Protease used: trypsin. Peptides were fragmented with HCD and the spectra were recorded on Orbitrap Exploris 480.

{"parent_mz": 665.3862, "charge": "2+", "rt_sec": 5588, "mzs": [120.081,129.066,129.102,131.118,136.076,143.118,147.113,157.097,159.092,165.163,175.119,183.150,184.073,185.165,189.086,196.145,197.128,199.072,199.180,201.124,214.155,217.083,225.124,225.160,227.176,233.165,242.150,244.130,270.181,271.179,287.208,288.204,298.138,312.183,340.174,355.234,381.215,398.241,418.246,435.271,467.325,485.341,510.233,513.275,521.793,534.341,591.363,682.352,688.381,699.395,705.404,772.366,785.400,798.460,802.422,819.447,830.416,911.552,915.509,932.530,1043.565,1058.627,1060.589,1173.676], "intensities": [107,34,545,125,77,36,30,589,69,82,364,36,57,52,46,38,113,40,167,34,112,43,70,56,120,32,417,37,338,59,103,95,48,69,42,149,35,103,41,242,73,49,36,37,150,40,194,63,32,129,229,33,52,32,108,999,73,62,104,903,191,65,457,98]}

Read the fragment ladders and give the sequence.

Converting the precursor at m/z 665.3862 (2+) to neutral mass gives 1328.758 Da.

y ladder from the C-terminus, baseline water + proton = 19.018:
y1 175.119: +156.101 = R
y2 288.204: +113.085 = L/I
y3 435.271: +147.067 = F
y4 534.341: +99.070 = V
y5 591.363: +57.022 = G
y6 705.404: +114.041 = N
y7 819.447: +114.043 = N
y8 932.530: +113.083 = L/I
y9 1060.589: +128.059 = Q
y10 1173.676: +113.087 = L/I
From: last y ion; to: whole peptide (MH+); difference: 156.09 = a gap that fits R, or G + V (order open)

b series, read from the N-terminus, beginning at a proton (1.007):
b ion 157.097: +156.090 = a gap that fits R, or G + V (order open)
b ion 270.181: +113.084 = L/I
b ion 398.241: +128.060 = Q

These singly charged ions give only part of the sequence: [gap 156.090]LQLNNGVFLR. Any L could be I.

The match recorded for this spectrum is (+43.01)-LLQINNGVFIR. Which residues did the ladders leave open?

The gap of 156.090 is (+43.01)-L, calculated 156.090.
Total: 1328.756 Da calculated, 1328.758 Da from the precursor.

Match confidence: 85%
What each peak is:
- y7, 819.45
- y8, 932.53
- b1, 157.10
- a1, 129.10
- y9, 1060.59
- internal-LQ, 242.15
- y1, 175.12
- b2, 270.18
- y3, 435.27
- y6, 705.40
- y5, 591.36
- y9-NH3, 1043.57
- internal-LQI, 355.23
- internal-LQ-CO, 214.16
- y7-NH3, 802.42
- F immonium, 120.08
- y8-NH3, 915.51
- b3, 398.24
- y10, 1173.68
- y2, 288.20
- y2-NH3, 271.18
- y3-NH3, 418.25
- y4, 534.34
- b3-NH3, 381.22
- y6-NH3, 688.38